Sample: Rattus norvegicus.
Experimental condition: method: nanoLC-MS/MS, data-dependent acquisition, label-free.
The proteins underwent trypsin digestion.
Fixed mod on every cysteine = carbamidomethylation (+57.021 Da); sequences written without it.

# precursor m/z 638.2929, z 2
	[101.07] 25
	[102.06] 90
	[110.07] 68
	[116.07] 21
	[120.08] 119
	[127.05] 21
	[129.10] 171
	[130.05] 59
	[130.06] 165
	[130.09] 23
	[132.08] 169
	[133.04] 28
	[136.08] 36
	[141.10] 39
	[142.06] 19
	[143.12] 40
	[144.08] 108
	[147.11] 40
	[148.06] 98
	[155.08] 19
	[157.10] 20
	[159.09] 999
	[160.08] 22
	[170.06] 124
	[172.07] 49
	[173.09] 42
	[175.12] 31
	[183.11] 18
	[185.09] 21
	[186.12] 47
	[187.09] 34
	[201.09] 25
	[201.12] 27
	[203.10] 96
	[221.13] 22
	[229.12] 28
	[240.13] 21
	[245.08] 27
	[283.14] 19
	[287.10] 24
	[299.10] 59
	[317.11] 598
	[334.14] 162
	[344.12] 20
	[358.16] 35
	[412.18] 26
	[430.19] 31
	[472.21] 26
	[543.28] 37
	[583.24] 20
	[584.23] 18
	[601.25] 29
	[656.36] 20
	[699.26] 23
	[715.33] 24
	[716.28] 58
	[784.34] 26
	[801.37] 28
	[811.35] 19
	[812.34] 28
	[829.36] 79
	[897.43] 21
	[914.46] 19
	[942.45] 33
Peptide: NGDGKEDLIWE
Conf.: high
Other candidates: -
Mods: none
Chemical formula: C55H82N14O21
Precursor error: -5.2 ppm
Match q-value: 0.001
Peptide ends: one end was not made by the enzyme
Stretches of unproven order: N1-G2
Assigned peaks:
imm E 102.06
y1-H2O 130.05
y1 148.06
imm W 159.09
b2 172.07
b3 287.10
y2 334.14
b4 344.12
int EDL 358.16
int DGKE 430.19
b5 472.21
b6-H2O 583.24
b6-NH3 584.23
b6 601.25
b7-NH3 699.26
b7 716.28
a8 801.37
b8-H2O 811.35
b8-NH3 812.34
b8 829.36
y7-H2O 914.46
b9 942.45